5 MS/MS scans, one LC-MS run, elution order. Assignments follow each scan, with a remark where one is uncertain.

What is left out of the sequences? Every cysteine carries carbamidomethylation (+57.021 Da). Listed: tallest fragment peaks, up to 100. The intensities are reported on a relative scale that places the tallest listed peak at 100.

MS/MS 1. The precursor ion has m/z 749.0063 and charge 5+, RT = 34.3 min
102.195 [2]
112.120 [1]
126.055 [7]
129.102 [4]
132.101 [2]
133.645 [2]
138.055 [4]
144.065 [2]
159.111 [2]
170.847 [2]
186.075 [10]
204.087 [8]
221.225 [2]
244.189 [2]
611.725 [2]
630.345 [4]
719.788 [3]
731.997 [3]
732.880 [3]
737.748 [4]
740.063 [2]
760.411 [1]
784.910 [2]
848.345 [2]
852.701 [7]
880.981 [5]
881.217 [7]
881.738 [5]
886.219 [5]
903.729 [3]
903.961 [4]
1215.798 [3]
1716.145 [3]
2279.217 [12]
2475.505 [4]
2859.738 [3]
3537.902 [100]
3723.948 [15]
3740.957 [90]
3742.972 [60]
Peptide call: unknown

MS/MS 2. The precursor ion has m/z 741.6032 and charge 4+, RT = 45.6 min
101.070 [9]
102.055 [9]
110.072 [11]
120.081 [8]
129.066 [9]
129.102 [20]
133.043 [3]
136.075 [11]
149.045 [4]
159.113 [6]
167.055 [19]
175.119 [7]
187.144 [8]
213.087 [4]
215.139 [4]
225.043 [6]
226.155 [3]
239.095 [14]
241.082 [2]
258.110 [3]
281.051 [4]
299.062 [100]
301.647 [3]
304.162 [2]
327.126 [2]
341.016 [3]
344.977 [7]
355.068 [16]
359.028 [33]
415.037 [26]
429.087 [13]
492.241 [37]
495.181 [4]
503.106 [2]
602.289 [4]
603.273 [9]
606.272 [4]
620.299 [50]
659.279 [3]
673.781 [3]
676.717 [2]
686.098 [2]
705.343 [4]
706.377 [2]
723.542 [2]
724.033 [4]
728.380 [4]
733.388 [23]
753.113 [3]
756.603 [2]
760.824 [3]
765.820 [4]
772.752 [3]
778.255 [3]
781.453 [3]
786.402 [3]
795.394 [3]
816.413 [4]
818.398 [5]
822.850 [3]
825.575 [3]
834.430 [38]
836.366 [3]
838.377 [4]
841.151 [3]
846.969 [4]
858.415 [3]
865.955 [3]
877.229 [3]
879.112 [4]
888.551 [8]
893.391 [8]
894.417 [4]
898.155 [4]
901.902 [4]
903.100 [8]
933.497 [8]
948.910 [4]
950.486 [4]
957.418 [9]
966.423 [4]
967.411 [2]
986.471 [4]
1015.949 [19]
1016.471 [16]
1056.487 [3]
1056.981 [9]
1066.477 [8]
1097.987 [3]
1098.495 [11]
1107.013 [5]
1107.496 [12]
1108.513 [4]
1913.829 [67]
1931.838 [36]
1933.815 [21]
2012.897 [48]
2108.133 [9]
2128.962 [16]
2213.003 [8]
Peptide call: EQSLQCRYPTEHCIEVVTLQSTER - 90%
Mods: only the fixed ones
Explained intensity: 48%
Cleavages seen: 11 of 23
Annotated peaks: imm. Q at 101.070; a1 at 102.055; imm. H at 110.072; imm. C(cam) at 133.043; imm. Y at 136.075; y1 at 175.119; int. TL-CO at 187.144; int. TL at 215.139; b2-NH3 at 241.082; b2 at 258.110; y5-H2O(2+) at 301.647; y2 at 304.162; b3-H2O at 327.126; y4 at 492.241; y5-H2O at 602.289; y5-NH3 at 603.273; y5 at 620.299; y6 at 733.388; y13(2+) at 786.402; y7-H2O at 816.413; y7 at 834.430; b14-NH3(2+) at 893.391; b14(2+) at 901.902; y8 at 933.497; b15-H2O(2+) at 957.418; b15(2+) at 966.423; b16(2+) at 1015.949; b17-H2O(2+) at 1056.487; b17-NH3(2+) at 1056.981; b18-H2O(2+) at 1107.013; b18-NH3(2+) at 1107.496; b15-H2O at 1913.829; b15 at 1931.838; b16-H2O at 2012.897; b18-H2O at 2213.003

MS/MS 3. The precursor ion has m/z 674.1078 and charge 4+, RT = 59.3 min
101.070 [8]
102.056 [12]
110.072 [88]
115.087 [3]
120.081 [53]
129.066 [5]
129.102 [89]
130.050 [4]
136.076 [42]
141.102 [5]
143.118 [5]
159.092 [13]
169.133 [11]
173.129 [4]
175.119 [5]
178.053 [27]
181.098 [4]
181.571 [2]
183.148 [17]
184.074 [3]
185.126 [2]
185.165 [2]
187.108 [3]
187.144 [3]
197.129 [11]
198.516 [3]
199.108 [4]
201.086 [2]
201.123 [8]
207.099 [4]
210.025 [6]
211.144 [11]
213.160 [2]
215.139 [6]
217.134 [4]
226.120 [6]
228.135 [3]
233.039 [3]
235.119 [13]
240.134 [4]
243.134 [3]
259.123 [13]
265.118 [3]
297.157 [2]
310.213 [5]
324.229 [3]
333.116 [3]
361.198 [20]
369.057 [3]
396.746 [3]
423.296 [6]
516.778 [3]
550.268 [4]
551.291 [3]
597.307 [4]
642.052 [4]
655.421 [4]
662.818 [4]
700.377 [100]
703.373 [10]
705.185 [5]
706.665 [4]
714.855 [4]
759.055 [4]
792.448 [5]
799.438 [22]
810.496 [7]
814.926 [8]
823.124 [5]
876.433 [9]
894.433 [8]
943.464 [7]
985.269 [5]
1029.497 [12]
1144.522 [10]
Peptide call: HPVLLLHPLGGWTKDDDVPLEWR - 90%
Mods: none
Explained intensity: 39%
Cleavages seen: 8 of 22
Annotated peaks: imm. E at 102.056; imm. H at 110.072; imm. W at 159.092; y1 at 175.119; int. LGG at 228.135; b2 at 235.119; int. PVL at 310.213; y2 at 361.198; b7-H2O(2+) at 396.746; int. PVLL at 423.296; b6-H2O at 655.421; y5 at 700.377; y6 at 799.438; b7 at 810.496; y8 at 1029.497; y9 at 1144.522

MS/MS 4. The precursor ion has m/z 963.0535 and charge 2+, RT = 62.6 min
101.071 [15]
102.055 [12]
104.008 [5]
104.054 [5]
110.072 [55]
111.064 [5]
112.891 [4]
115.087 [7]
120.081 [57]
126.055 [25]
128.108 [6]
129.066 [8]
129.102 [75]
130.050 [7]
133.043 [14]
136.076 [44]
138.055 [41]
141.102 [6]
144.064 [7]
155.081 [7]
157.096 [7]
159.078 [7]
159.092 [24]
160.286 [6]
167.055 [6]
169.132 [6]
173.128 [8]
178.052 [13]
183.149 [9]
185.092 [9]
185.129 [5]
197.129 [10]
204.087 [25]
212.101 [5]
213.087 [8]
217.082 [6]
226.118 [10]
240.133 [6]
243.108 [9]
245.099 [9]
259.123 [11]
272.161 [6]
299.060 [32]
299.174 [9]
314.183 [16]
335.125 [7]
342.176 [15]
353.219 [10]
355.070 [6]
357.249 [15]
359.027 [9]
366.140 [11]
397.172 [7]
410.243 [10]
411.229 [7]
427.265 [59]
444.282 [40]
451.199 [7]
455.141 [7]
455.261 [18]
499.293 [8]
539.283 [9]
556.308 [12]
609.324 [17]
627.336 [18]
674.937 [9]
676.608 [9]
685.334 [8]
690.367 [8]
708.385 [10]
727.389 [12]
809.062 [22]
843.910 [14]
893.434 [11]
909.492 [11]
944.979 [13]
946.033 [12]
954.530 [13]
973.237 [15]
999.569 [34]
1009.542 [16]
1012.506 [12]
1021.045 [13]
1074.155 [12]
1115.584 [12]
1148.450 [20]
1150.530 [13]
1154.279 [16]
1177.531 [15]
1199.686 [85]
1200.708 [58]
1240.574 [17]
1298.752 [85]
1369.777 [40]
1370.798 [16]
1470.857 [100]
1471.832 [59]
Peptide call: AGVGGITAVTVNQSLLSPLK - 90%
Mods: none
Explained intensity: 36%
Cleavages seen: 9 of 19
Annotated peaks: a2 at 101.071; b2 at 129.066; y1-H2O at 129.102; int. GIT at 272.161; a5 at 314.183; b5 at 342.176; y3 at 357.249; a6 at 427.265; y4 at 444.282; b6 at 455.261; b7 at 556.308; b8-H2O at 609.324; b8 at 627.336; precursor-NH3(2+) at 954.530; y9 at 999.569; y11 at 1199.686; y12 at 1298.752; y14 at 1470.857

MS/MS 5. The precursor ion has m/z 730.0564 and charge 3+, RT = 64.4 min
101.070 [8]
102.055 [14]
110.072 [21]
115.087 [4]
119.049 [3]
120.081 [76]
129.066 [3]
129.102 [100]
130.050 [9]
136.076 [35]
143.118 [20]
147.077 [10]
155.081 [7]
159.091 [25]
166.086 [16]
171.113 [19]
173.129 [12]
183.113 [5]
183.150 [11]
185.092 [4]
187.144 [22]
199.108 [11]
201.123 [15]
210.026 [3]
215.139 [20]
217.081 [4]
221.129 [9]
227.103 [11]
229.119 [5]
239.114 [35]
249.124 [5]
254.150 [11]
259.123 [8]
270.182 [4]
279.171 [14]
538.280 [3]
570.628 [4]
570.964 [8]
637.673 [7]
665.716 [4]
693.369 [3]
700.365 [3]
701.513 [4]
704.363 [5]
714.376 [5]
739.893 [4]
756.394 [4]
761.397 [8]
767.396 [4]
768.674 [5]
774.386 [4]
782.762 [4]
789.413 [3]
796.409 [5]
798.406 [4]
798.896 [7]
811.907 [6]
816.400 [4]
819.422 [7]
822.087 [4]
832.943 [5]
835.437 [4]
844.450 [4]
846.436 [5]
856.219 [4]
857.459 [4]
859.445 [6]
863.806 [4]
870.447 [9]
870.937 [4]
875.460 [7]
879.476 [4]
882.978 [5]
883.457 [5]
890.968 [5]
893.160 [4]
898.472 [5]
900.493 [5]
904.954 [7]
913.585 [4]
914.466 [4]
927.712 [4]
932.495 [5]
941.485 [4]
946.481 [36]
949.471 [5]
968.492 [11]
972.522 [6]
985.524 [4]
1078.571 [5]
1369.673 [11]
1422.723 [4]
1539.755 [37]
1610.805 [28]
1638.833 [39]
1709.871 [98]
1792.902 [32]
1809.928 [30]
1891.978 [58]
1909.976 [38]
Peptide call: THSEDDKDLSKIAVVAVTIF - 90%
Mods: none
Explained intensity: 40%
Cleavages seen: 7 of 19
Annotated peaks: imm. E at 102.055; imm. H at 110.072; imm. F at 120.081; y1 at 166.086; b2 at 239.114; int. AVV at 270.182; y2 at 279.171; b16-H2O(2+) at 846.436; b18-H2O(2+) at 946.481; b12 at 1369.673; b14 at 1539.755; b15 at 1638.833; b16 at 1709.871; b18-H2O at 1891.978; b18 at 1909.976

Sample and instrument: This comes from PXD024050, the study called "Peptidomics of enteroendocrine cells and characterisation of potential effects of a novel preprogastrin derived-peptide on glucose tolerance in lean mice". The specimen is from Mus musculus. The peptides were measured without protease digestion. For these measurements the instrument was Q Exactive.